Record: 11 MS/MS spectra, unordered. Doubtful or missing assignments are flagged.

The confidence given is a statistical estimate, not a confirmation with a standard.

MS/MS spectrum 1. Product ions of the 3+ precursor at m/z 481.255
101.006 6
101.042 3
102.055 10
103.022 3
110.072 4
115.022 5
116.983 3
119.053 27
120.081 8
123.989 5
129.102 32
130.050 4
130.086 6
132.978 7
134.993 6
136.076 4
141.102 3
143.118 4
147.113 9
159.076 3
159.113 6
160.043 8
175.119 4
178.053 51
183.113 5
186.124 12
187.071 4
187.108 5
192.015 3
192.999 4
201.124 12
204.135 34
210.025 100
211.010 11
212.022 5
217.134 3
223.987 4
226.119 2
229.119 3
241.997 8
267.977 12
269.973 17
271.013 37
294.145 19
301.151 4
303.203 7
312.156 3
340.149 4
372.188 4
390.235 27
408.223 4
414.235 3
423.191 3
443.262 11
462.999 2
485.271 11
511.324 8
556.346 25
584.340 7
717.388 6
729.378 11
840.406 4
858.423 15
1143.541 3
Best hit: LGKDAVED(-h2o)LESVGK
Estimated confidence: 45%
Other possibilities: LGKDAVEDLE(-h2o)SVGK (confidence 35%)
The fragments leave the site open.
Source protein: Dermcidin (DCD, P81605) | Position in protein: 83-96
Peak labels, assuming the first: [(102.055, "E immonium"), (129.102, "y1-H2O"), (130.086, "y1-NH3"), (141.102, "b3-H2O++"), (143.118, "a2"), (147.113, "y1"), (186.124, "y2-H2O"), (187.108, "y2-NH3"), (204.135, "y2"), (301.151, "internal GKD"), (303.203, "y3"), (340.149, "internal ED(-h2o)L"), (372.188, "internal GKDA"), (390.235, "y4"), (414.235, "b4"), (485.271, "b5"), (556.346, "a6"), (584.340, "b6"), (729.378, "y7"), (840.406, "y8-H2O"), (858.423, "y8")]

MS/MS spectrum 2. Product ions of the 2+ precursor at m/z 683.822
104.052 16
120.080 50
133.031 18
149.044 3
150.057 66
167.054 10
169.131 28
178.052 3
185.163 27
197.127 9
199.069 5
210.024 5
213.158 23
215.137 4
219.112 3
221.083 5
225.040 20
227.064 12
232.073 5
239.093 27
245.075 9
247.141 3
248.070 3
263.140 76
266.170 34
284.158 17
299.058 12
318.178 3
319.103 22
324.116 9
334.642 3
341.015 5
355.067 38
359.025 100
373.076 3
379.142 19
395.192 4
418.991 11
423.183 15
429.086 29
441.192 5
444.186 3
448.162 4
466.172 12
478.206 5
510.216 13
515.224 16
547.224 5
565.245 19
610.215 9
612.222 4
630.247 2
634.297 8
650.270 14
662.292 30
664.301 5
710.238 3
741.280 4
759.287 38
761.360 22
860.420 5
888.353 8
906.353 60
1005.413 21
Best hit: EDPVSC(cam)AFVVLM
Estimated confidence: 99%
Other possibilities: nothing close
Modifications: carbamidomethylation on C6 | Molecular formula: C60H95N13O19S2 | Intensity explained: 49% | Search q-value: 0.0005 | Source protein: Caspase-14 (CASP14, P31944) | Position in protein: 76-87
Peak labels: [(104.052, "M immonium"), (120.080, "F immonium"), (150.057, "y1"), (227.064, "b2-H2O"), (245.075, "b2"), (263.140, "y2"), (284.158, "internal PVS"), (318.178, "internal AFV"), (319.103, "internal SC(cam)A"), (324.116, "b3-H2O"), (379.142, "internal C(cam)AF"), (423.183, "b4-H2O"), (441.192, "b4"), (444.186, "internal PVSC(cam)"), (466.172, "internal SC(cam)AF"), (478.206, "internal C(cam)AFV"), (510.216, "b5-H2O"), (515.224, "internal PVSC(cam)A"), (662.292, "internal PVSC(cam)AF"), (741.280, "b7-H2O"), (759.287, "b7"), (888.353, "b8-H2O"), (906.353, "b8"), (1005.413, "b9")]

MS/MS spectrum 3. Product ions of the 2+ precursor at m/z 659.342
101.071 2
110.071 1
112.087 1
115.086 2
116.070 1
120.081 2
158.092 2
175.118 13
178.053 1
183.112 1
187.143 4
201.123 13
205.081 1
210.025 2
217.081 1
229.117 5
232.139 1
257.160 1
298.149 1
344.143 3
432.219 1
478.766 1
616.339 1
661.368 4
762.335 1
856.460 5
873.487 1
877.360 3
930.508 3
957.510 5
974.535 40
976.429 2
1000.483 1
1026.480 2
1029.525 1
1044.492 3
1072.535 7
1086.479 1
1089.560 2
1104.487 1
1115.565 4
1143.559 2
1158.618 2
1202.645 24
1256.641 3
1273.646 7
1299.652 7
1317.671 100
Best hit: DLDTGRPSTTVR
Estimated confidence: 99%
Other possibilities: nothing close
Modifications: none | Molecular formula: C53H92N18O21 | Intensity explained: 80% | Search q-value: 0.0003 | Source protein: Desmoglein-1 (DSG1, Q02413) | Position in protein: 411-422
Peak labels: [(112.087, "R-NH3 immonium"), (158.092, "y1-NH3"), (175.118, "y1"), (201.123, "a2"), (217.081, "internal DT"), (229.117, "b2"), (257.160, "y2-NH3"), (344.143, "b3"), (478.766, "y9-H2O++"), (856.460, "y8-NH3"), (873.487, "y8"), (957.510, "y9-NH3"), (974.535, "y9"), (1026.480, "b10-H2O"), (1044.492, "b10"), (1072.535, "y10-NH3"), (1089.560, "y10"), (1115.565, "a11"), (1143.559, "b11"), (1202.645, "y11"), (1317.671, "parent")]

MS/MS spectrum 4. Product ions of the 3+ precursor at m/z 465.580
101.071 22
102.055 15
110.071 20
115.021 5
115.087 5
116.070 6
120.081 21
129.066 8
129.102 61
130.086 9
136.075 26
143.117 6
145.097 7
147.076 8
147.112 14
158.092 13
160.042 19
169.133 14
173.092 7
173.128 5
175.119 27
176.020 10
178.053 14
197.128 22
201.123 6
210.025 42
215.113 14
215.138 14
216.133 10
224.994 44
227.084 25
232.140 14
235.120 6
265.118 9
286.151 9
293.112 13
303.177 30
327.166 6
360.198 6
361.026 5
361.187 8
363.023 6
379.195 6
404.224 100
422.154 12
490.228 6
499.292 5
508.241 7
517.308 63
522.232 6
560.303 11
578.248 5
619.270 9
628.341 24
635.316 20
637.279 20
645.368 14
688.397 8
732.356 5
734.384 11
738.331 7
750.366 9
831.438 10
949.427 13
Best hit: SKYEELQITAGR
Estimated confidence: 99%
Other possibilities: nothing close
Modifications: none | Molecular formula: C60H99N17O21 | Intensity explained: 55% | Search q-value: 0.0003 | Source protein: Keratin, type II cytoskeletal 1 (KRT1, P04264) | Position in protein: 375-386
Peak labels: [(101.071, "Q immonium"), (102.055, "E immonium"), (129.066, "internal AG"), (136.075, "Y immonium"), (145.097, "internal TA-CO"), (158.092, "y1-NH3"), (173.092, "internal TA"), (175.119, "y1"), (197.128, "internal IT-H2O"), (215.113, "y2-NH3"), (215.138, "internal IT"), (216.133, "b2"), (232.140, "y2"), (265.118, "internal YE-CO"), (286.151, "y3-NH3"), (293.112, "internal YE"), (303.177, "y3"), (361.187, "b3-H2O"), (379.195, "b3"), (404.224, "y4"), (422.154, "internal YEE"), (490.228, "b4-H2O"), (499.292, "y5-H2O"), (508.241, "b4"), (517.308, "y5"), (619.270, "b5-H2O"), (628.341, "y6-NH3"), (637.279, "b5"), (645.368, "y6"), (732.356, "b6-H2O"), (750.366, "b6")]

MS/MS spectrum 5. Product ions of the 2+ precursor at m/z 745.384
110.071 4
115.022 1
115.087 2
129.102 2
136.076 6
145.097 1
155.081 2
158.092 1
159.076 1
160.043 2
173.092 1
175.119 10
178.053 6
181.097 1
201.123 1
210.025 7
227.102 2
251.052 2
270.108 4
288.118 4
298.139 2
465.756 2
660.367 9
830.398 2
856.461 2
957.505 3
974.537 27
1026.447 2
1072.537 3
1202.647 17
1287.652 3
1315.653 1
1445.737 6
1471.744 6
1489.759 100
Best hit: ATDLDTGRPSTTVR
Estimated confidence: 90%
Other possibilities: nothing close
Modifications: none | Molecular formula: C60H104N20O24 | Intensity explained: 78% | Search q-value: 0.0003 | Source protein: Desmoglein-1 (DSG1, Q02413) | Position in protein: 409-422
Peak labels: [(145.097, "a2"), (155.081, "b2-H2O"), (158.092, "y1-NH3"), (173.092, "b2"), (175.119, "y1"), (270.108, "b3-H2O"), (288.118, "b3"), (660.367, "y6"), (830.398, "b8"), (856.461, "y8-NH3"), (957.505, "y9-NH3"), (974.537, "y9"), (1072.537, "y10-NH3"), (1202.647, "y11"), (1287.652, "a13"), (1315.653, "b13"), (1489.759, "parent")]

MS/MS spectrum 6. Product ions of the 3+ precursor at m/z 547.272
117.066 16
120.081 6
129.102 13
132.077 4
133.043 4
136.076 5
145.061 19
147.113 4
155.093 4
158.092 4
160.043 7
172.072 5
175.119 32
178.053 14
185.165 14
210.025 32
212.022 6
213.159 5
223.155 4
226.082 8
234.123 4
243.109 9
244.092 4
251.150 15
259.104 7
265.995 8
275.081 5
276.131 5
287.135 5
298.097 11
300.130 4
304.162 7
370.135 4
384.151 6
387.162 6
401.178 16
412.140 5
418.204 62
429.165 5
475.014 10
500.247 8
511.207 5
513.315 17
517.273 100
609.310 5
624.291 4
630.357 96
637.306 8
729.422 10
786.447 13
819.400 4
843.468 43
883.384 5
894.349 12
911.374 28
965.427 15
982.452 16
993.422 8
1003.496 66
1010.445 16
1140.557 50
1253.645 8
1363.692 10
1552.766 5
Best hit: SGNQLHC(cam)GGVLVNER
Estimated confidence: 99%
Other possibilities: nothing close
Modifications: carbamidomethylation on C7 | Molecular formula: C66H110N24O23S | Intensity explained: 81% | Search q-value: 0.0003 | Source protein: Kallikrein-7 (KLK7, P49862) | Position in protein: 49-63
Peak labels: [(117.066, "a2"), (133.043, "C(cam) immonium"), (145.061, "b2"), (158.092, "y1-NH3"), (172.072, "internal GN"), (175.119, "y1"), (185.165, "internal VL-CO"), (213.159, "internal VL"), (223.155, "internal LH-CO"), (226.082, "internal NE-H2O"), (243.109, "internal NQ"), (244.092, "internal NE"), (251.150, "internal LH"), (259.104, "b3"), (275.081, "internal C(cam)GG"), (287.135, "y2-NH3"), (298.097, "internal HC(cam)"), (300.130, "internal GNQ"), (304.162, "y2"), (370.135, "b4-NH3"), (387.162, "b4"), (401.178, "y3-NH3"), (412.140, "internal HC(cam)GG"), (418.204, "y3"), (500.247, "b5"), (517.273, "y4"), (609.310, "a6"), (630.357, "y5"), (637.306, "b6"), (729.422, "y6"), (786.447, "y7"), (843.468, "y8"), (883.384, "a9"), (894.349, "b9-NH3"), (911.374, "b9"), (982.452, "a10"), (993.422, "b10-NH3"), (1003.496, "y9"), (1010.445, "b10"), (1140.557, "y10"), (1253.645, "y11"), (1363.692, "y12-H2O"), (1552.766, "y14")]

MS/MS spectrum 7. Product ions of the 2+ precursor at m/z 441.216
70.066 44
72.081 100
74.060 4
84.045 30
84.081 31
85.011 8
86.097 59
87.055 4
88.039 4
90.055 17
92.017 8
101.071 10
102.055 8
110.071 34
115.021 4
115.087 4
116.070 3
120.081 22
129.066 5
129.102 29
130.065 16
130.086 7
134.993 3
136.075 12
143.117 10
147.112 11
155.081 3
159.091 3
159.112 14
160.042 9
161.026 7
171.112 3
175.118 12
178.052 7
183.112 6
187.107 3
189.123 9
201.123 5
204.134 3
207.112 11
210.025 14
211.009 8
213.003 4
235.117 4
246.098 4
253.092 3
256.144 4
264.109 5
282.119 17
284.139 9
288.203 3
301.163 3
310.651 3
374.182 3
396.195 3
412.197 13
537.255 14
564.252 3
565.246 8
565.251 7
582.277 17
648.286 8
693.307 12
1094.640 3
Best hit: GSHPWQVA
Estimated confidence: 55%
Other possibilities: nothing close
Peak labels: [(70.066, "P immonium"), (72.081, "V immonium"), (84.045, "Q-NH3 immonium"), (90.055, "y1"), (101.071, "Q immonium"), (110.071, "H immonium"), (159.091, "W immonium"), (171.112, "y2-H2O"), (189.123, "y2"), (264.109, "b3-H2O"), (282.119, "b3"), (412.197, "internal PWQ"), (537.255, "a5"), (565.251, "b5"), (693.307, "b6")]

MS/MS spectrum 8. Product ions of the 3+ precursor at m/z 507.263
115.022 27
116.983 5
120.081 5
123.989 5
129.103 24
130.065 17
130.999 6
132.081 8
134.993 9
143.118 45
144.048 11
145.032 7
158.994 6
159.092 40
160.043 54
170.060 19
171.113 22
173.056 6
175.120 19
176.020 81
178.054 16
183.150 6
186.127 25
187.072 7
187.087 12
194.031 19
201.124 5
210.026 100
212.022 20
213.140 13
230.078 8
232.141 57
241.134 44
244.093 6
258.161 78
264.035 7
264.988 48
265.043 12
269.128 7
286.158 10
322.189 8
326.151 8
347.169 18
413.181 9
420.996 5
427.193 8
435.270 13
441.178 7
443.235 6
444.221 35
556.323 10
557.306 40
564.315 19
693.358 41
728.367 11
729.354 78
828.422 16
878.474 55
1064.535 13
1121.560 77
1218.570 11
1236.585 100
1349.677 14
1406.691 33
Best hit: LGIDGGEGKEELFR
Estimated confidence: 99%
Other possibilities: nothing close
Modifications: none | Molecular formula: C66H106N18O23 | Intensity explained: 32% | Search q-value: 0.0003 | Source protein: Alcohol dehydrogenase 1 (ADH1, P00330) | Position in protein: 199-212
Peak labels: [(120.081, "F immonium"), (143.118, "a2"), (171.113, "b2"), (175.120, "y1"), (230.078, "internal DGG"), (244.093, "internal GGE"), (322.189, "y2"), (435.270, "y3"), (564.315, "y4"), (693.358, "y5"), (878.474, "y7"), (1064.535, "y9"), (1121.560, "y10"), (1218.570, "y11-H2O"), (1236.585, "y11"), (1349.677, "y12"), (1406.691, "y13")]

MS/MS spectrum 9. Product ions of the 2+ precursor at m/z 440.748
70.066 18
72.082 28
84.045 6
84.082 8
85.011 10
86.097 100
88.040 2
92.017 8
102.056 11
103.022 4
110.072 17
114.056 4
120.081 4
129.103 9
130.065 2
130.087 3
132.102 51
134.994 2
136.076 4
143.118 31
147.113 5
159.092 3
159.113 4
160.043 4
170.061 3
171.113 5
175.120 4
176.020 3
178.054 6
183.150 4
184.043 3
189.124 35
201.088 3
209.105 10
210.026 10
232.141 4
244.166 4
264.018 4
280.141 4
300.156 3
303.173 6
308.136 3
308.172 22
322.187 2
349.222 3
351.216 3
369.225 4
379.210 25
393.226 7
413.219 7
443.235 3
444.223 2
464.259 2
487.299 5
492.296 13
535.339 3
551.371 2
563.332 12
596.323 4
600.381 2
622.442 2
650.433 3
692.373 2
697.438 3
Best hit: VAHALAEGL
Estimated confidence: 99%
Other possibilities: nothing close
Modifications: none | Molecular formula: C39H65N11O12 | Intensity explained: 67% | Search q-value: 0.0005 | Source protein: Triosephosphate isomerase (TPI1, P60174) | Position in protein: 114-122
Peak labels: [(72.082, "V immonium"), (84.045, "E-H2O immonium"), (86.097, "L/I immonium"), (102.056, "E immonium"), (110.072, "H immonium"), (132.102, "y1"), (143.118, "a2"), (171.113, "b2"), (189.124, "y2"), (201.088, "internal AE"), (209.105, "internal AH"), (280.141, "internal AHA"), (300.156, "y3-H2O"), (308.172, "b3"), (322.187, "internal HAL"), (351.216, "a4"), (379.210, "b4"), (393.226, "internal AHAL"), (492.296, "b5"), (535.339, "a6"), (563.332, "b6"), (692.373, "b7")]

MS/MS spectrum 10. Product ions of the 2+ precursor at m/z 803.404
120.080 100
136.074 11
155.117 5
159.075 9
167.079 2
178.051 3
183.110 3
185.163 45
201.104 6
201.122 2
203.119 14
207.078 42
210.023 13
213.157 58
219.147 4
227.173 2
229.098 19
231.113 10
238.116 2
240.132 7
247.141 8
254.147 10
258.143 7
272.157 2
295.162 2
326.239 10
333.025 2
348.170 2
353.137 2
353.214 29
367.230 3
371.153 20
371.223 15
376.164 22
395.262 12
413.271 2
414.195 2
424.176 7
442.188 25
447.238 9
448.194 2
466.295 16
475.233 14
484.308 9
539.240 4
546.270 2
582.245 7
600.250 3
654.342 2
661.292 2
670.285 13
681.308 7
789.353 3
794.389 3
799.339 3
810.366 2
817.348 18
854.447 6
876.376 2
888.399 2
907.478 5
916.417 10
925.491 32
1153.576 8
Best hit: VIISAPSADAPMFVMG
Estimated confidence: 99%
Other possibilities: nothing close
Modifications: none | Molecular formula: C72H116N16O21S2 | Intensity explained: 73% | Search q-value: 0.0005 | Source protein: Glyceraldehyde-3-phosphate dehydrogenase (GAPDH, P04406) | Position in protein: 119-134
Peak labels: [(120.080, "F immonium"), (159.075, "internal SA"), (183.110, "internal IS-H2O"), (185.163, "a2"), (201.104, "internal PM-CO"), (201.122, "internal IS"), (203.119, "internal VM-CO"), (207.078, "y2"), (213.157, "b2"), (219.147, "internal FV-CO"), (227.173, "internal II"), (229.098, "internal PM"), (231.113, "internal VM"), (247.141, "internal FV"), (254.147, "internal ISA-H2O"), (272.157, "internal ISA"), (326.239, "b3"), (371.153, "internal PSAD"), (376.164, "internal PMF"), (395.262, "b4-H2O"), (413.271, "b4"), (442.188, "internal PSADA"), (466.295, "b5-H2O"), (475.233, "internal PMFV"), (484.308, "b5"), (539.240, "internal PSADAP"), (681.308, "y6"), (794.389, "parent-H2O++"), (854.447, "b9"), (907.478, "b10-H2O"), (925.491, "b10"), (1153.576, "b12")]

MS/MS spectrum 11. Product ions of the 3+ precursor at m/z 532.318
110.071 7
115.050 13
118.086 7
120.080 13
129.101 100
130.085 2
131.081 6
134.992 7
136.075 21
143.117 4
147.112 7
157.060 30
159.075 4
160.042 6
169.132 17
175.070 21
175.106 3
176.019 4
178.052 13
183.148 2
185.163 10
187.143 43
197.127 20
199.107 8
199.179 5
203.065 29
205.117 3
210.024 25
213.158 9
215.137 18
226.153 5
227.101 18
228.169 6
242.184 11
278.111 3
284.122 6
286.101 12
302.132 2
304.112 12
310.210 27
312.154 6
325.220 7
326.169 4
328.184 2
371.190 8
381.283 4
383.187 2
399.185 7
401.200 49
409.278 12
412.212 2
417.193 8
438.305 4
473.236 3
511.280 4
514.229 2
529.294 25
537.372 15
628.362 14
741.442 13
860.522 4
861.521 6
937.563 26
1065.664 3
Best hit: SDTLIKPVLVKPEGV
Estimated confidence: 99%
Other possibilities: nothing close
Modifications: none | Molecular formula: C73H127N17O22 | Intensity explained: 39% | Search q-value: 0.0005 | Source protein: Alpha-2-macroglobulin-like protein 1 (A2ML1, A8K2U0) | Position in protein: 894-908
Peak labels: [(118.086, "y1"), (175.070, "a2"), (175.106, "y2"), (203.065, "b2"), (284.122, "internal PEG"), (286.101, "b3-H2O"), (304.112, "b3"), (310.210, "internal PVL"), (325.220, "internal KPV"), (383.187, "y4-H2O"), (399.185, "b4-H2O"), (401.200, "y4"), (409.278, "internal PVLV"), (417.193, "b4"), (438.305, "internal IKPV"), (511.280, "y5-H2O"), (529.294, "y5"), (537.372, "internal PVLVK"), (628.362, "y6"), (741.442, "y7"), (937.563, "y9"), (1065.664, "y10")]

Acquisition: The sample under study is from Homo sapiens. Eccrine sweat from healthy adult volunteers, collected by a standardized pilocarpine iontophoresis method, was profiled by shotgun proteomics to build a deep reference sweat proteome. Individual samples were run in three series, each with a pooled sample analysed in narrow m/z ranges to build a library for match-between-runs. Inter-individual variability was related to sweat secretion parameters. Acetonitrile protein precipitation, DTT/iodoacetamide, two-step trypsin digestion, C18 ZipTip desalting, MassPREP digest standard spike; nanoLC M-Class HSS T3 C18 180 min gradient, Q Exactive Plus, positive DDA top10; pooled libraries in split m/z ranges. Digest: trypsin. Data were collected on Q Exactive Plus. These are deconvoluted peaks, so an ion of higher charge, the precursor included, can appear at its 1+ m/z.